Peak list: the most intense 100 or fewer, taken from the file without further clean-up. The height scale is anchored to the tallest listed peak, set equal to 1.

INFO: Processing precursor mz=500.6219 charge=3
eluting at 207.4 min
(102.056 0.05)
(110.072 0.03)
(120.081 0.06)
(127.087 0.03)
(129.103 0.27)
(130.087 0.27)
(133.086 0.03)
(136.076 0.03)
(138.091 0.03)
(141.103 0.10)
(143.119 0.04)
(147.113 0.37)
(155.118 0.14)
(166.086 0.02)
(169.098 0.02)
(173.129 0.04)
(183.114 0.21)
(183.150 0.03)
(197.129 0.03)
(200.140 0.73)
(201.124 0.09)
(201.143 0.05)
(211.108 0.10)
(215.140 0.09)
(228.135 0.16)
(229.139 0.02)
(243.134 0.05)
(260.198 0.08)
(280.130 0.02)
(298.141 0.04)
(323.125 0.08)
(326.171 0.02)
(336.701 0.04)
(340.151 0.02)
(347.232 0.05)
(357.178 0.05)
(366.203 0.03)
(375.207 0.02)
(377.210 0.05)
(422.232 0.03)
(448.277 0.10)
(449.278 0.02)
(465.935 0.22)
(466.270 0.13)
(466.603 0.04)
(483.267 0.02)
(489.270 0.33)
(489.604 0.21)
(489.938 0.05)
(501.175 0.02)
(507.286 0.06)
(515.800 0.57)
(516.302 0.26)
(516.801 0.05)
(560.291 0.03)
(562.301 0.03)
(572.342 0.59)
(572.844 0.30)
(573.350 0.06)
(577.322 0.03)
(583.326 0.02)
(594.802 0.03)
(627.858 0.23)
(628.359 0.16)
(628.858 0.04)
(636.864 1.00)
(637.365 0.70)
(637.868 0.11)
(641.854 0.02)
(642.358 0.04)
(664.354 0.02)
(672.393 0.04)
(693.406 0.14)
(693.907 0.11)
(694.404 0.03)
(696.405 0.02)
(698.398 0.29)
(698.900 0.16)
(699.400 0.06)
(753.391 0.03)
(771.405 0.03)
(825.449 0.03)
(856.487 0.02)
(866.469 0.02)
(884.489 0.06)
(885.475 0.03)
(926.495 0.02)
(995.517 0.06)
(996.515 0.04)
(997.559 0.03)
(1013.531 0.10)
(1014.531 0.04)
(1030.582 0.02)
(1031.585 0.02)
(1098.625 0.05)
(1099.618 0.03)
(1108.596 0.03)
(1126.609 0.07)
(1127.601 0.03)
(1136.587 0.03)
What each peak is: y1 +K = 147.11; y2 +I = 260.20; y3 +S = 347.23; y4 +T = 448.28; y5 +E = 577.32; y6 +S = 664.35; y9++ +PRL = 515.80; y10++ +L = 572.34; y11++ +E = 636.86; y12++ +L = 693.41; b2 +NL = 228.14; b3 +E = 357.18; y1-H2O = 129.10; y1-NH3 = 130.09; y5-NH3 = 560.29; y9-NH3++ = 507.29; y11-H2O++ = 627.86; b2-NH3 = 211.11; b3-NH3 = 340.15; a2 = 200.14; internal LS-CO = 173.13; internal LS-H2O = 183.11; internal LS = 201.12; internal LE-CO = 215.14; internal LE = 243.13; internal PRLSE = 583.33; imm. E = 102.06; a2 M+1 = 201.14; b2 M+1 = 229.14; y4 M+1 = 449.28; y9++ M+1 = 516.30; y9++ M+2 = 516.80; y10++ M+1 = 572.84; y10++ M+2 = 573.35; y11-H2O++ M+1 = 628.36; y11-H2O++ M+2 = 628.86; y11++ M+1 = 637.37; y11++ M+2 = 637.87; y12++ M+1 = 693.91; y12++ M+2 = 694.40
Candidate sequences:
1. NLELPRLSETSIK (confident)
Theoretical neutral mass: 1498.8355 Da; Explained intensity: 68%; Cleavages seen: 10 of 12; From protein: LIM domain and actin-binding protein 1 (LIMA1, Q9UHB6); Protein positions: 256-268

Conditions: Material from Homo sapiens was analysed. Conditions of this sample: material: colorectal tissue, microdissected cells (FFPE); clinical group: normal mucosa. The proteins were cleaved with trypsin. Acquired with HCD fragmentation.